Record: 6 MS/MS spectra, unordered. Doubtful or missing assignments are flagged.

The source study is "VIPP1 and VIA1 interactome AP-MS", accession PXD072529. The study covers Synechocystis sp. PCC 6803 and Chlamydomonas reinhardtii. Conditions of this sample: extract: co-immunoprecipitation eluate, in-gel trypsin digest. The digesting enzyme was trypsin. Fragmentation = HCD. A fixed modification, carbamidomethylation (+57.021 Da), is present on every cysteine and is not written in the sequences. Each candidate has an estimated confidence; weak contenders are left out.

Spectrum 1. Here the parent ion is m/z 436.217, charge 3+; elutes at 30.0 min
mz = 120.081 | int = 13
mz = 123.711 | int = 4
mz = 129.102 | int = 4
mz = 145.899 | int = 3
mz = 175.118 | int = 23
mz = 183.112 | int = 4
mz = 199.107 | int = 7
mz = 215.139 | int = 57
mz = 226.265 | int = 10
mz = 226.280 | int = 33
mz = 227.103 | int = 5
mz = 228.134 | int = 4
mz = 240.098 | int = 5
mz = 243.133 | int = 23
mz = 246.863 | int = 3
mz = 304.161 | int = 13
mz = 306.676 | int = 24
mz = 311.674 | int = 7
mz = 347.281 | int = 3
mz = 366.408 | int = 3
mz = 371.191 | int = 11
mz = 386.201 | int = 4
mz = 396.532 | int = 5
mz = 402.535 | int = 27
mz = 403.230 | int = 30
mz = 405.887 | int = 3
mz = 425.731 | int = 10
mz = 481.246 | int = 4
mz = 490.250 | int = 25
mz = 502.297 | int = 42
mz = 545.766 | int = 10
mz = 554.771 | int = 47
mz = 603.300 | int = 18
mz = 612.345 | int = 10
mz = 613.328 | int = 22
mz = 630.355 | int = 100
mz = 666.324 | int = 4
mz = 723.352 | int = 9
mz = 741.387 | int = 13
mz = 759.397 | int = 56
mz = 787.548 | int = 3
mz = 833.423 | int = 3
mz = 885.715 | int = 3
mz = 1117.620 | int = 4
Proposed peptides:
1. TPEEVEQYRR (very high)
Assigned peaks:
mz = 120.081 | int = 13 | assignment = unassigned
mz = 123.711 | int = 4 | assignment = unassigned
mz = 129.102 | int = 4 | assignment = unassigned
mz = 145.899 | int = 3 | assignment = unassigned
mz = 175.118 | int = 23 | assignment = y1
mz = 183.112 | int = 4 | assignment = unassigned
mz = 199.107 | int = 7 | assignment = b2
mz = 215.139 | int = 57 | assignment = unassigned
mz = 226.265 | int = 10 | assignment = unassigned
mz = 226.280 | int = 33 | assignment = unassigned
mz = 227.103 | int = 5 | assignment = unassigned
mz = 228.134 | int = 4 | assignment = unassigned
mz = 240.098 | int = 5 | assignment = unassigned
mz = 243.133 | int = 23 | assignment = unassigned
mz = 246.863 | int = 3 | assignment = unassigned
mz = 304.161 | int = 13 | assignment = unassigned
mz = 306.676 | int = 24 | assignment = unassigned
mz = 311.674 | int = 7 | assignment = y4²⁺
mz = 347.281 | int = 3 | assignment = unassigned
mz = 366.408 | int = 3 | assignment = unassigned
mz = 371.191 | int = 11 | assignment = unassigned
mz = 386.201 | int = 4 | assignment = unassigned
mz = 396.532 | int = 5 | assignment = unassigned
mz = 402.535 | int = 27 | assignment = y9³⁺
mz = 403.230 | int = 30 | assignment = unassigned
mz = 405.887 | int = 3 | assignment = unassigned
mz = 425.731 | int = 10 | assignment = y6²⁺
mz = 481.246 | int = 4 | assignment = y7-H2O²⁺
mz = 490.250 | int = 25 | assignment = y7²⁺
mz = 502.297 | int = 42 | assignment = unassigned
mz = 545.766 | int = 10 | assignment = y8-H2O²⁺
mz = 554.771 | int = 47 | assignment = y8²⁺
mz = 603.300 | int = 18 | assignment = y9²⁺
mz = 612.345 | int = 10 | assignment = unassigned
mz = 613.328 | int = 22 | assignment = unassigned
mz = 630.355 | int = 100 | assignment = unassigned
mz = 666.324 | int = 4 | assignment = unassigned
mz = 723.352 | int = 9 | assignment = unassigned
mz = 741.387 | int = 13 | assignment = unassigned
mz = 759.397 | int = 56 | assignment = unassigned
mz = 787.548 | int = 3 | assignment = unassigned
mz = 833.423 | int = 3 | assignment = y6-NH3
mz = 885.715 | int = 3 | assignment = unassigned
mz = 1117.620 | int = 4 | assignment = unassigned

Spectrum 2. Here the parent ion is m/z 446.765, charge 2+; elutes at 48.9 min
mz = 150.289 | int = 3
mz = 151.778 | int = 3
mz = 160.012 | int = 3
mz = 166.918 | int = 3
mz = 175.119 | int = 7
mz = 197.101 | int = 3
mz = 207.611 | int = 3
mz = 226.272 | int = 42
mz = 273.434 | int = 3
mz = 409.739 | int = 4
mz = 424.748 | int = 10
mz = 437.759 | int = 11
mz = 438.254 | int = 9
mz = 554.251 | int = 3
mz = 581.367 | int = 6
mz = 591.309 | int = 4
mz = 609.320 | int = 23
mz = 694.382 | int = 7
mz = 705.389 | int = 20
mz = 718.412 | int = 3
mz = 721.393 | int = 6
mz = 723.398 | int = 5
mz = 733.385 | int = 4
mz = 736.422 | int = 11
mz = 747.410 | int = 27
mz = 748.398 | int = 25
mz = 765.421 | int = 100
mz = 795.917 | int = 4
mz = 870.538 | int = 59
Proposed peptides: unknown

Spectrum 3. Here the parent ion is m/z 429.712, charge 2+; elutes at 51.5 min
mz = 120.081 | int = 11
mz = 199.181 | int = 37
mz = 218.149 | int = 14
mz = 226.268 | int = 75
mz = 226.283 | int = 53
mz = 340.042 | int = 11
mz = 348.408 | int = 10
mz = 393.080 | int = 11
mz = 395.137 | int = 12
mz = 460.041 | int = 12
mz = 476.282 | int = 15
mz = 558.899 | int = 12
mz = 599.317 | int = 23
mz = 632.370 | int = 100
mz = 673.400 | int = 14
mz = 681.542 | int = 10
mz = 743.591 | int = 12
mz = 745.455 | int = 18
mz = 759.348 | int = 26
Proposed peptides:
1. VCSFFAK (moderate)
Assigned peaks:
mz = 120.081 | int = 11 | assignment = immonium F
mz = 199.181 | int = 37 | assignment = unassigned
mz = 218.149 | int = 14 | assignment = y2
mz = 226.268 | int = 75 | assignment = unassigned
mz = 226.283 | int = 53 | assignment = unassigned
mz = 340.042 | int = 11 | assignment = unassigned
mz = 348.408 | int = 10 | assignment = unassigned
mz = 393.080 | int = 11 | assignment = unassigned
mz = 395.137 | int = 12 | assignment = unassigned
mz = 460.041 | int = 12 | assignment = unassigned
mz = 476.282 | int = 15 | assignment = unassigned
mz = 558.899 | int = 12 | assignment = unassigned
mz = 599.317 | int = 23 | assignment = y5
mz = 632.370 | int = 100 | assignment = unassigned
mz = 673.400 | int = 14 | assignment = unassigned
mz = 681.542 | int = 10 | assignment = unassigned
mz = 743.591 | int = 12 | assignment = unassigned
mz = 745.455 | int = 18 | assignment = unassigned
mz = 759.348 | int = 26 | assignment = y6

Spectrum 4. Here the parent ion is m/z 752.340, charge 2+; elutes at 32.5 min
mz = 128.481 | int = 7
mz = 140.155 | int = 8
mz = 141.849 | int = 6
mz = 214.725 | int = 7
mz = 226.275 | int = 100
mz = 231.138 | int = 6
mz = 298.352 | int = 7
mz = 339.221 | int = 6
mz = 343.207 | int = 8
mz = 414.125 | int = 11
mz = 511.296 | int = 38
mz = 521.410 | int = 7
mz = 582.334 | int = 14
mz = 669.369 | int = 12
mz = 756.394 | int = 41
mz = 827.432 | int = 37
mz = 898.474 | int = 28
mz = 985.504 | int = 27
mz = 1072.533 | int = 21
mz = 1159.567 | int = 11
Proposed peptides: not identified

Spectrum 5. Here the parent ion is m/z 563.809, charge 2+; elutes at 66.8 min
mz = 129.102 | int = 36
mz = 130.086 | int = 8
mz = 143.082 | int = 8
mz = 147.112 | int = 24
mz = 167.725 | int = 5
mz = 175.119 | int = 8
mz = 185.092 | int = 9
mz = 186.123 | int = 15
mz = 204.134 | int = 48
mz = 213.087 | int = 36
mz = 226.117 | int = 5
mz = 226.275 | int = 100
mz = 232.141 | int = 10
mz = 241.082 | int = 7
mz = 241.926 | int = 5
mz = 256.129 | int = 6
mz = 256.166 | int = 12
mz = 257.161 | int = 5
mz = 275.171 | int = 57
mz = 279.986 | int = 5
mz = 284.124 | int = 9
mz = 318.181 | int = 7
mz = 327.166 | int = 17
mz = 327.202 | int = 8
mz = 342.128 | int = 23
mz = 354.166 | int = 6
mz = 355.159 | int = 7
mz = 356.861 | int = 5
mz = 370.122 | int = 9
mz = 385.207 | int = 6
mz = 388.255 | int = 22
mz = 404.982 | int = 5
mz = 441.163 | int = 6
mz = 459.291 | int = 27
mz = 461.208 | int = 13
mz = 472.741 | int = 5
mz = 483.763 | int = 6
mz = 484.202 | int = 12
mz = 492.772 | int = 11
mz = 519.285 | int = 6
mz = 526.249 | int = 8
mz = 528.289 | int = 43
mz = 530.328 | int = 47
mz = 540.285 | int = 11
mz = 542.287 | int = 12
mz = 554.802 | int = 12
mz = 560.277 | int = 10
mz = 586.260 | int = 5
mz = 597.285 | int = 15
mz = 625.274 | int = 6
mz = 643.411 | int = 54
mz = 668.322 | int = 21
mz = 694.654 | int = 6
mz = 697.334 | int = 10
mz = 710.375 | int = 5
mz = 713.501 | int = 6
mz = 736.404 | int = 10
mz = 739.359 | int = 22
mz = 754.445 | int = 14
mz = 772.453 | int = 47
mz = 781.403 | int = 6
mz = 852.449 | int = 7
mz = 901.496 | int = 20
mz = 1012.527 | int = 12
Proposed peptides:
1. DPAELALLER (low)
Assigned peaks:
mz = 129.102 | int = 36 | assignment = unassigned
mz = 130.086 | int = 8 | assignment = unassigned
mz = 143.082 | int = 8 | assignment = unassigned
mz = 147.112 | int = 24 | assignment = unassigned
mz = 167.725 | int = 5 | assignment = unassigned
mz = 175.119 | int = 8 | assignment = y1
mz = 185.092 | int = 9 | assignment = a2
mz = 186.123 | int = 15 | assignment = unassigned
mz = 204.134 | int = 48 | assignment = unassigned
mz = 213.087 | int = 36 | assignment = b2
mz = 226.117 | int = 5 | assignment = unassigned
mz = 226.275 | int = 100 | assignment = unassigned
mz = 232.141 | int = 10 | assignment = unassigned
mz = 241.082 | int = 7 | assignment = unassigned
mz = 241.926 | int = 5 | assignment = unassigned
mz = 256.129 | int = 6 | assignment = a3
mz = 256.166 | int = 12 | assignment = unassigned
mz = 257.161 | int = 5 | assignment = unassigned
mz = 275.171 | int = 57 | assignment = unassigned
mz = 279.986 | int = 5 | assignment = unassigned
mz = 284.124 | int = 9 | assignment = b3
mz = 318.181 | int = 7 | assignment = unassigned
mz = 327.166 | int = 17 | assignment = unassigned
mz = 327.202 | int = 8 | assignment = unassigned
mz = 342.128 | int = 23 | assignment = unassigned
mz = 354.166 | int = 6 | assignment = unassigned
mz = 355.159 | int = 7 | assignment = unassigned
mz = 356.861 | int = 5 | assignment = unassigned
mz = 370.122 | int = 9 | assignment = unassigned
mz = 385.207 | int = 6 | assignment = unassigned
mz = 388.255 | int = 22 | assignment = unassigned
mz = 404.982 | int = 5 | assignment = unassigned
mz = 441.163 | int = 6 | assignment = unassigned
mz = 459.291 | int = 27 | assignment = unassigned
mz = 461.208 | int = 13 | assignment = unassigned
mz = 472.741 | int = 5 | assignment = unassigned
mz = 483.763 | int = 6 | assignment = unassigned
mz = 484.202 | int = 12 | assignment = unassigned
mz = 492.772 | int = 11 | assignment = unassigned
mz = 519.285 | int = 6 | assignment = unassigned
mz = 526.249 | int = 8 | assignment = b5
mz = 528.289 | int = 43 | assignment = unassigned
mz = 530.328 | int = 47 | assignment = y4
mz = 540.285 | int = 11 | assignment = unassigned
mz = 542.287 | int = 12 | assignment = unassigned
mz = 554.802 | int = 12 | assignment = precursor-H2O²⁺
mz = 560.277 | int = 10 | assignment = unassigned
mz = 586.260 | int = 5 | assignment = unassigned
mz = 597.285 | int = 15 | assignment = b6
mz = 625.274 | int = 6 | assignment = unassigned
mz = 643.411 | int = 54 | assignment = unassigned
mz = 668.322 | int = 21 | assignment = unassigned
mz = 694.654 | int = 6 | assignment = unassigned
mz = 697.334 | int = 10 | assignment = unassigned
mz = 710.375 | int = 5 | assignment = b7
mz = 713.501 | int = 6 | assignment = unassigned
mz = 736.404 | int = 10 | assignment = unassigned
mz = 739.359 | int = 22 | assignment = unassigned
mz = 754.445 | int = 14 | assignment = unassigned
mz = 772.453 | int = 47 | assignment = unassigned
mz = 781.403 | int = 6 | assignment = unassigned
mz = 852.449 | int = 7 | assignment = unassigned
mz = 901.496 | int = 20 | assignment = unassigned
mz = 1012.527 | int = 12 | assignment = unassigned

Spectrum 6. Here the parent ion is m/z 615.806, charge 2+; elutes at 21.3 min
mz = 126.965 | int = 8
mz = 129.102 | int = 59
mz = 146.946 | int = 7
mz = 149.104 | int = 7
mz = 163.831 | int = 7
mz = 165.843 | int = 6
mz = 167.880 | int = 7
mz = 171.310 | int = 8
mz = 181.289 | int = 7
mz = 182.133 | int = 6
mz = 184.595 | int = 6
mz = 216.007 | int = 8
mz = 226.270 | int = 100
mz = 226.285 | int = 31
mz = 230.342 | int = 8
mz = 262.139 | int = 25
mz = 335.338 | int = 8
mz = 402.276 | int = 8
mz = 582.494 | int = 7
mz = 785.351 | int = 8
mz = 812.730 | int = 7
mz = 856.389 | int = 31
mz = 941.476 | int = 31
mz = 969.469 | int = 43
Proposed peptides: not identified